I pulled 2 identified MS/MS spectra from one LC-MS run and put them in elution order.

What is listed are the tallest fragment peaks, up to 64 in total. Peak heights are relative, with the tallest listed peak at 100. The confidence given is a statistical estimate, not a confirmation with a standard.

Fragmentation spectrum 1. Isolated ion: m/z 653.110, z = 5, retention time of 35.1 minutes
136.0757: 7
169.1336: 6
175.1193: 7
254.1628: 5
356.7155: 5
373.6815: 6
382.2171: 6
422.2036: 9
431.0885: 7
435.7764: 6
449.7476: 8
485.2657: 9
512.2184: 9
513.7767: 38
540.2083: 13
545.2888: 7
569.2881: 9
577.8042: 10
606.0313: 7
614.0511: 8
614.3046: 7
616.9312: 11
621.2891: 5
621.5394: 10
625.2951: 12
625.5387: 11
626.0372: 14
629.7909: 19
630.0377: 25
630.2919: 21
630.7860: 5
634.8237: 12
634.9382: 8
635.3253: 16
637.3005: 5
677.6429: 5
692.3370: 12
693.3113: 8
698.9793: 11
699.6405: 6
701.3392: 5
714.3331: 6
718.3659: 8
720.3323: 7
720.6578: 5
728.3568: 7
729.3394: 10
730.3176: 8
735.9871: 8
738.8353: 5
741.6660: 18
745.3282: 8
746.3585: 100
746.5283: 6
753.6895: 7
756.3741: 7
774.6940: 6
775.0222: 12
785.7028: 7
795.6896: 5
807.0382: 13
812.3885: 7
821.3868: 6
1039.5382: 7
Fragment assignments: 175.1193 is y1+, 356.7155 is y6++, 449.7476 is y8++, 485.2657 is y9++, 513.7767 is y10++, 577.8042 is y11++, 634.8237 is y12++, 692.3370 is y13++, 756.3741 is y15++, 698.9793 is y20+++, 741.6660 is y21+++, 774.6940 is y22+++, 807.0382 is y23+++, 254.1628 is b2+, 382.2171 is b3+, 545.2888 is b4+, 746.3585 is b6+, 373.6815 is b6++, 422.2036 is b7++, 1039.5382 is b9+, 569.2881 is y11-NH3++, 812.3885 is y16-NH3++, 614.3046 is b5-H2O+, 728.3568 is b6-H2O+, 729.3394 is b6-NH3+, 718.3659 is a6+, 136.0757 is Imm-Y, 635.3253 is y12++ M+1, 775.0222 is y22+++ M+1
First choice: RPQYSNPPVQGEVM(+15.99)EGADNQGAGEQGRPVR with a sodium ion in place of a proton (+21.982 Da); the site is not settled
Certainty: strong, 90%
Competing matches: none

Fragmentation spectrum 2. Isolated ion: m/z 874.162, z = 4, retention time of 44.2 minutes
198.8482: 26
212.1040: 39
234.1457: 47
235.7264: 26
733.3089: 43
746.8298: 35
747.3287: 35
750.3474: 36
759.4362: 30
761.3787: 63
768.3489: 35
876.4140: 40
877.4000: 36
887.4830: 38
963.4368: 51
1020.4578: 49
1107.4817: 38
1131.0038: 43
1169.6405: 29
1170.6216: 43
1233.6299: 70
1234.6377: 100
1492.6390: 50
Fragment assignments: 234.1457 is y2+, 761.3787 is y7+, 876.4140 is y8+, 963.4368 is y9+, 1020.4578 is y10+, 1107.4817 is y11+, 1492.6390 is y15+, 746.8298 is y15++, 759.4362 is b7+, 887.4830 is b8+, 1233.6299 is b11+, 212.1040 is internal PN, 747.3287 is y15++ M+1, 1234.6377 is b11+ M+1
First choice: KPYVSLAQQM(+15.99)APPSPSNSTPNSSSGSN(+0.98)GNDQLSK selected as M+1
Certainty: strong, 90%
Competing matches: none
Share of listed intensity explained: 68%
Order not shown by the fragments: K1-A7, Q9-A11, P12-T19, P20-S23, G28-L32, S33-K34

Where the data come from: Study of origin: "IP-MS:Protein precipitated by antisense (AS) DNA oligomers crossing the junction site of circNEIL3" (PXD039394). The material is from Homo sapiens. The study seeks proteins that bind the circular RNA circNEIL3 in MDA-MB-231 breast cancer cells. Biotin-labelled antisense DNA probes spanning the circNEIL3 back-splice junction were used for pull-down, and a ~45 kDa gel band enriched by the antisense probe was excised and identified by mass spectrometry. Streptavidin pull-down with biotin-labelled antisense junction probe; SDS-PAGE, Coomassie staining, ~45 kDa band excised; in-gel DTT reduction, iodoacetamide alkylation, trypsin digestion, C18 ZipTip desalting; LC-MS/MS on Q Exactive. Sample details: strain: MDA-MB-231; material: cell lysate; treatment: pull-down with biotin-labelled antisense circNEIL3 junction probe; extract: streptavidin pull-down, gel band ~45 kDa. The protein sample was treated with trypsin for digestion. MS instrument: Q Exactive | fragmentation: HCD.